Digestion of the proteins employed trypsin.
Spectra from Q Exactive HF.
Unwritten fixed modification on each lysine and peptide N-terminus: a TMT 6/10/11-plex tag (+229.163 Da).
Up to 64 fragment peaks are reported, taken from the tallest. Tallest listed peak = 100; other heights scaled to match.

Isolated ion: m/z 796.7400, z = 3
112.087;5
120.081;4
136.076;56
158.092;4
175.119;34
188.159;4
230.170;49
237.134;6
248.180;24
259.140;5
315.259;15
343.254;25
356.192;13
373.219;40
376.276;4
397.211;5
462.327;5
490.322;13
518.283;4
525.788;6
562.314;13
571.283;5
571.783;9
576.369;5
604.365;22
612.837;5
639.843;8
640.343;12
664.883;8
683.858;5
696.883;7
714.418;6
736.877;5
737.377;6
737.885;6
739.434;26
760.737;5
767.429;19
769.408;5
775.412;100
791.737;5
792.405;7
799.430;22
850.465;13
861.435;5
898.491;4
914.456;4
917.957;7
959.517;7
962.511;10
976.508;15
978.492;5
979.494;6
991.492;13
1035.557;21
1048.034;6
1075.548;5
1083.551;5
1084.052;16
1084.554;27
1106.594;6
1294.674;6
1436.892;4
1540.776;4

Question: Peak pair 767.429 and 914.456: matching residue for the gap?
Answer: Taking the difference yields 147.027, in agreement with methionine (M) with oxidation, residue mass 147.035.

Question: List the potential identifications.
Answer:
* LFNYM(ox)YSTAPRPSLEPTR - 99%

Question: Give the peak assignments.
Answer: 775.412: prec-CH4SO+++, 136.076: imm Y, 230.170: cleaved tag, 373.219: y3, 175.119: y1, 739.434: a4, 343.254: b1, 799.430: y7, 604.365: b3, 1035.557: y9-NH3, 767.429: b4, 315.259: a1, 850.465: b5-CH4SO, 562.314: y10++, 356.192: y3-NH3, 490.322: b2, 737.885: y13++, 1106.594: y10-NH3, 1294.674: y12-NH3, 1048.034: b16-H2O++, 612.837: y11++, 112.087: imm R-NH3, 462.327: a2, 576.369: a3, 259.140: y2-NH3, 914.456: b5, 120.081: imm F, 158.092: y1-NH3, 518.283: y9-NH3++

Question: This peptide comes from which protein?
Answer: Protein-serine/threonine kinase (PDK3, A0A9L0RJ45), residues 300 to 317; it is shared, with other genes numbering 1.

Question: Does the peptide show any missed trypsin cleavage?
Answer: No missed cleavages.

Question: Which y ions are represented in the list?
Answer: y1, y3, y7, y10, y11 and y13.